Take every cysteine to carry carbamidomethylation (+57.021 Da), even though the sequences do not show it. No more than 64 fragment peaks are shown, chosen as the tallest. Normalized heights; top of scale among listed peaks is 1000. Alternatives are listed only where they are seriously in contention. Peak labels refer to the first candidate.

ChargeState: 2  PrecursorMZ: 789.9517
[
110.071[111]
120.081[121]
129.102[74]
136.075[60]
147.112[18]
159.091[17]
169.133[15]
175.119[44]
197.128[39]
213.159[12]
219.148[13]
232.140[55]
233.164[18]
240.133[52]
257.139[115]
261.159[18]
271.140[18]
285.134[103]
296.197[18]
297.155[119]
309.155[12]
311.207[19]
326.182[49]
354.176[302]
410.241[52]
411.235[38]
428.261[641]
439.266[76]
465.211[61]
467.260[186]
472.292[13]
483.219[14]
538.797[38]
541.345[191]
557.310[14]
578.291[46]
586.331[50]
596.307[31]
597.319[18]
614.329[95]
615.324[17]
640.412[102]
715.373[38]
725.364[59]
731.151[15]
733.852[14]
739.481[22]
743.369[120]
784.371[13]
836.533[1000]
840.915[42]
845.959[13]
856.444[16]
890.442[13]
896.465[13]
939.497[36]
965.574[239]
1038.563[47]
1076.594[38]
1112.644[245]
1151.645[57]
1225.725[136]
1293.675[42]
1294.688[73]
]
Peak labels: immonium F 120.081, internal PV-CO 169.133, y1 175.119, internal PV 197.128, internal VI 213.159, y2 232.140, internal LF-CO 233.164, internal LF 261.159, internal PVV 296.197, a2 326.182, b2 354.176, y4-NH3 411.235, y4 428.261, a3 439.266, b3 467.260, y5 541.345, a4 586.331, b4 614.329, y6 640.412, a5 715.373, b5-H2O 725.364, y7 739.481, b5 743.369, y8 836.533, b7 939.497, y9 965.574, b8 1038.563, y10 1112.644, b9 1151.645, y11 1225.725
Proposed sequence: (pyro)-QK(gg)LFEPVVIPVGR (high)
Mods: cyclisation to pyroglutamate on the N-terminus and a diglycine remnant of ubiquitin on K2
Elemental formula: C74H119N19O19
Monoisotopic mass: 1577.8930 Da
Backbone bonds with an ion: 10 of 12
Protein match: Neutrophil cytosol factor 2 (Ncf2, O70145)
Protein's organism: Mus musculus

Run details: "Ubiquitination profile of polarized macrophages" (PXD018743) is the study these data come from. Organism of origin: Mus musculus. The sample: material: macrophages; treatment: lipopolysaccharide; extract: K-ε-GG ubiquitin remnant peptide enrichment. For digestion, trypsin was used. Mass spectrometer Q Exactive, fragmentation HCD.